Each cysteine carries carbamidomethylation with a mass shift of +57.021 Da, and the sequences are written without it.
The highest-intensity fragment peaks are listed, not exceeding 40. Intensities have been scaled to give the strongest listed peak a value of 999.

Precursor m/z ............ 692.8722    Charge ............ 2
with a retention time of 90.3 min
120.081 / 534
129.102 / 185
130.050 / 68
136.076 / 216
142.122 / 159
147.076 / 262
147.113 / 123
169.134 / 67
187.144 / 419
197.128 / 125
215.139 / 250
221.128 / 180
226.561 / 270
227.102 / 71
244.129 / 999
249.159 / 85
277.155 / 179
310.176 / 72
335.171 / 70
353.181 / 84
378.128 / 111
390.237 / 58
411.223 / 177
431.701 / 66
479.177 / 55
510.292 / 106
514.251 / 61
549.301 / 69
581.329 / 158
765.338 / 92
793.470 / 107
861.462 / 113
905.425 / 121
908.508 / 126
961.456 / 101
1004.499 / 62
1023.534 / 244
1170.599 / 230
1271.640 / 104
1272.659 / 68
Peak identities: F immonium 120.08 | a2 187.14 | b2 215.14 | y9 1023.53 | y10 1170.60 | Y immonium 136.08 | y1-18 129.10 | y3 411.22 | y5 581.33 | y8 908.51 | b2-18 197.13 | y1 147.11 | internal FDD 378.13 | y4 510.29 | y11 1271.64 | y2 310.18 | internal TFDD 479.18
Top hit: ITFDDVLAVTYK
Est. probability: 0.99
Chemical formula: C65H101N13O20
Mass error: +0.9 ppm
Share of listed intensity explained: 49%
Cleavages seen: 9 of 11
Stretches of unproven order: D5-L7
Probably co-isolated: TGKEFDSPVLVGYMYIMK (3+, m/z 693.35): b7 765.34 | y7 905.43 | b9 961.46 | y8 1004.50

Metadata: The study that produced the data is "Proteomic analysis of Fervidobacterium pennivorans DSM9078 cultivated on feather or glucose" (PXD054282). The sample analysed here came from Fervidobacterium pennivorans DSM 9078. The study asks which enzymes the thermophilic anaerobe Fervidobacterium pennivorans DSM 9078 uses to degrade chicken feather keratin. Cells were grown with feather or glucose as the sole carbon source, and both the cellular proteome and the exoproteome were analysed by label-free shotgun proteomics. The sample: strain: DSM 9078; genome: CP003260. The proteins underwent trypsin digestion. Measurements were performed with Orbitrap Exploris 480 as the instrument.